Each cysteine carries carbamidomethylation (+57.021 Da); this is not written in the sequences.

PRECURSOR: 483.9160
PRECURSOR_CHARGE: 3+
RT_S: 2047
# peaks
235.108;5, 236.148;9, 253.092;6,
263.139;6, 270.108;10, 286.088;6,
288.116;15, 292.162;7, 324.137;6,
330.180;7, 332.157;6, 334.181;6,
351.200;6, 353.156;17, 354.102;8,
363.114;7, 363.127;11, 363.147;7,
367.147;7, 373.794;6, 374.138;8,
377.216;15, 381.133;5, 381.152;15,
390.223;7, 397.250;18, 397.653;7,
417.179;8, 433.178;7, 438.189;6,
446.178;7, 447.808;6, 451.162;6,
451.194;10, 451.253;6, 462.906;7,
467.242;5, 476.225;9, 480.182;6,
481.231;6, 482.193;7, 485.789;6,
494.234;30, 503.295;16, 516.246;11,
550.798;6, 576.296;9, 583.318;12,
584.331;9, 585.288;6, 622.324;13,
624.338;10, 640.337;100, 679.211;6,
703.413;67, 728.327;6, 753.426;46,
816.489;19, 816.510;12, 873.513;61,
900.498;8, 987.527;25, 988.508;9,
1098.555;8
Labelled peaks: 397.250 y3, 583.318 y5, 292.162 y5²⁺, 640.337 y6, 753.426 y7, 377.216 y7²⁺, 900.498 y8, 987.527 y9, 263.139 b2, 334.181 b3, 622.324 y6-H2O, 1098.555 y10-H2O, 270.108 internal AES-H2O, 288.116 internal AES, 381.152 internal GADH
Interpretation: VYAESFLGADHLK, firm
PTMs: none
Intensity explained: 37%
Backbone bonds with an ion: 8 of 12
Stretches of unproven order: V1-Y2, A9-D10, H11-K13

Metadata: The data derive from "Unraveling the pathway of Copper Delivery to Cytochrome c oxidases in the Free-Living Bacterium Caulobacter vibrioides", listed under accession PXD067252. This one is from Caulobacter vibrioides NA1000. Experimental condition: strain: NA1000; material: whole cells. Digested with trypsin. Recorded on timsTOF Pro.